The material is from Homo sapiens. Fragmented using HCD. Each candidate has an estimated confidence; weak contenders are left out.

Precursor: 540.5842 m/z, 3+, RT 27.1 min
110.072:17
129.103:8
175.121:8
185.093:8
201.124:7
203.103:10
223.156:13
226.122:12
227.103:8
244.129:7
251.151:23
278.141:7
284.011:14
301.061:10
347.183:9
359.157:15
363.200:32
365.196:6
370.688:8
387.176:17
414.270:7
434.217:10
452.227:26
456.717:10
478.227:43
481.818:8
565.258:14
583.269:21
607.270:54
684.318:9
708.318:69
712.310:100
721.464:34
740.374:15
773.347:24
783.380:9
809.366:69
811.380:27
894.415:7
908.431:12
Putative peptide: HLNSMEVTTEDTSR
Reliability: 99%
Formula: C64H106N20O27S | Monoisotopic mass: 1618.7257 Da | Bond coverage: 11 of 13 | Protein match: Uncharacterized protein C11orf24 (C11orf24, Q96F05) | Protein positions: 73-86 | Organism: Homo sapiens | Observed mass: 1618.731 Da | Order taken from the database: H1-L2, T12-S13
Interpreted peaks: y1 at 175.121; y3 at 363.200; y4 at 478.227; y5 at 607.270; y6 at 708.318; y7 at 809.366; y8 at 908.431; b2 at 251.151; b3 at 365.196; b4 at 452.227; b5 at 583.269; b6 at 712.310; b7 at 811.380; b8^2 at 456.717; b3-18 at 347.183; b4-18 at 434.217; b5-18 at 565.258; b8-18 at 894.415; a2 at 223.156; a6 at 684.318; a7 at 783.380; int. TT-18 at 185.093; int. VT at 201.124; int. TT at 203.103; H immonium at 110.072